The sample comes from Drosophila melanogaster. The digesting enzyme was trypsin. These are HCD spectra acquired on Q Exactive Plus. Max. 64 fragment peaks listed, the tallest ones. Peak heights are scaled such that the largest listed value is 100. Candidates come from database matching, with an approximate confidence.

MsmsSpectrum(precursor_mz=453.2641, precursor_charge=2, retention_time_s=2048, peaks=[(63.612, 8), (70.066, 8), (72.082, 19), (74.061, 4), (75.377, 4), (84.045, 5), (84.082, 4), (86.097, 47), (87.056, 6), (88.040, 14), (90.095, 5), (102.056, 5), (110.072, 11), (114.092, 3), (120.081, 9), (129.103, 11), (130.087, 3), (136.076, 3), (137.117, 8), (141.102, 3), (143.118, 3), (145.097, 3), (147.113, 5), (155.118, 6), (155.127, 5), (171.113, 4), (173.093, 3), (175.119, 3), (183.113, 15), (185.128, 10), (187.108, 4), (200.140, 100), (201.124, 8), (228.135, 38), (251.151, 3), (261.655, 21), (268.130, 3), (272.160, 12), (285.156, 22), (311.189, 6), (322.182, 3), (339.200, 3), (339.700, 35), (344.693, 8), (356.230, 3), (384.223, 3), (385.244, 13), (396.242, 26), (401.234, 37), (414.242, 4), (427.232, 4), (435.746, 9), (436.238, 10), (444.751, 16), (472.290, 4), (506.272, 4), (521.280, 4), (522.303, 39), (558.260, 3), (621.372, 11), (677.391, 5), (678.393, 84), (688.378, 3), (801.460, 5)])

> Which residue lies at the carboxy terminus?
R, arginine.

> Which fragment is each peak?
185.128: y1; 272.160: y2; 385.244: y3; 522.303: y4; 261.655: y4^2+; 621.372: y5; 311.189: y5^2+; 678.393: y6; 339.700: y6^2+; 396.242: y7^2+; 228.135: b2; 285.156: b3; 384.223: b4; 521.280: b5; 268.130: b3-17; 87.056: a1; 200.140: a2; 356.230: a4; 444.751: precursor-17^2+; 143.118: internal LG-28; 171.113: internal LG; 183.113: internal IS-18; 201.124: internal IS; 251.151: internal HI; 72.082: immonium V; 86.097: immonium L/I; 110.072: immonium H

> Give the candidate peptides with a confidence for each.
#1 NLGVHISR[+10.0083] | 99%

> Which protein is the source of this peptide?
RE02759p (CG8243, Q8SWV3), residues 62 to 69; the same sequence is also encoded elsewhere (other genes: 1).

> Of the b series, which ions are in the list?
b2, b3, b4 and b5.

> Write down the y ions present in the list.
y1, y2, y3, y4, y5, y6 and y7.

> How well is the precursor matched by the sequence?
m/z calculated: 453.2632. Resulting error: +2.0 ppm.